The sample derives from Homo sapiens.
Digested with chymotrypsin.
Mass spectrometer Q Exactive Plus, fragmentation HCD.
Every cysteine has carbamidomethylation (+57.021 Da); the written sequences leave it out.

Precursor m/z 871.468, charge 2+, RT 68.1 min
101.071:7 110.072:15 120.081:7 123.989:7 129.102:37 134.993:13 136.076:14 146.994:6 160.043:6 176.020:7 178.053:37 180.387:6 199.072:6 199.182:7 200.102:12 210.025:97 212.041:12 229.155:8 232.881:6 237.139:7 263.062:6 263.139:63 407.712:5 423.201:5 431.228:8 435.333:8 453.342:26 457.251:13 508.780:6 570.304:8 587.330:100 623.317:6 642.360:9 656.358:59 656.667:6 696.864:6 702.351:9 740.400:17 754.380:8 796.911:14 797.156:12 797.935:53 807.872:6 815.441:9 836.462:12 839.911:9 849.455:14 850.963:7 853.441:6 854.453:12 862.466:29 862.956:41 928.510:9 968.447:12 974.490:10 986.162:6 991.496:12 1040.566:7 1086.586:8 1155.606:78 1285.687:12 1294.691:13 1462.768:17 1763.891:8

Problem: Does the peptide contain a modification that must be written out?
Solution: No reportable modification.

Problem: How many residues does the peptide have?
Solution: A total of 16 residues.

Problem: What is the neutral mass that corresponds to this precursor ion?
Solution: Applying (m/z − 1.00728) × 2 yields 1740.921 Da.

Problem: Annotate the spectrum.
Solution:
y2 263.139
y4 431.228
y5 587.330
y6 702.351
y7 815.441
y8 928.510
y10 1086.586
y12 1285.687
b2 200.102
b4 457.251
b8++ 407.712
b11 1155.606
b14++ 740.400
y5-NH3 570.304
b12-NH3 1294.691
b14-NH3 1462.768
precursor-H2O++ 862.466
precursor-NH3++ 862.956
immonium Q 101.071
immonium F 120.081

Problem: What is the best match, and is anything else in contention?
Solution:
1) AQTRQASALIDRPAPF	firm, 99%

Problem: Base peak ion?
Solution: The ion observed at m/z 587.330 is y5. It represents the last 5 residues (RPAPF), charge 1+.

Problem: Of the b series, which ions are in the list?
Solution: b2, b4, b8, b11 and b14.